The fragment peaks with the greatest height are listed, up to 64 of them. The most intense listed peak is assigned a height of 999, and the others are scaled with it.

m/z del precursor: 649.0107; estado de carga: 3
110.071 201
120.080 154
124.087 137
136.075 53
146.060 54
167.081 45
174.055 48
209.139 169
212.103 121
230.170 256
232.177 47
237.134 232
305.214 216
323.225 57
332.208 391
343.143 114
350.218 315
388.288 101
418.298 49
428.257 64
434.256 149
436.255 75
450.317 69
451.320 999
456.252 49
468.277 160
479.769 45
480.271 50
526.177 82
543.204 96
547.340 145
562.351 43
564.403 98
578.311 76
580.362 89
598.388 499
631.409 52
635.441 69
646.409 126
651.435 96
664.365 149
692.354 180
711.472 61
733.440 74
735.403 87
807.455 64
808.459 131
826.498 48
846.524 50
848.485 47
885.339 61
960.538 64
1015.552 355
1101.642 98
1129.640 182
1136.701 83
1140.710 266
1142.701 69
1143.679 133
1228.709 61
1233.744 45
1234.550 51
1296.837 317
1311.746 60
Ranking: {"HVIPMNPNTDDLFK(tmtpro)": "99%"}
Calculated monoisotopic mass: 1944.0100 Da | Mass error: +0.2 ppm | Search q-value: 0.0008 | Measured neutral mass: 1944.010 Da | Order taken from the database: H1-V2, P4-M5, P7-D10
Peak identities: 110.071: immonium H, 120.080: immonium F, 209.139: a2, 237.134: b2, 305.214: whole tag, 332.208: b3-H2O, 343.143: int PMN, 350.218: b3, 451.320: y1, 543.204: int PNTDD, 578.311: b5, 598.388: y2, 692.354: b6, 711.472: y3, 826.498: y4, 1234.550: b11

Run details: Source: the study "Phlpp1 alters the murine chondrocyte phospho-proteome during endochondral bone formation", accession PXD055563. The sample was prepared from Mus musculus. Sample conditions: material: chondrocytes; extract: total protein (unenriched); fraction: 12. Protease used: trypsin. The peptides were measured on Orbitrap Fusion Lumos.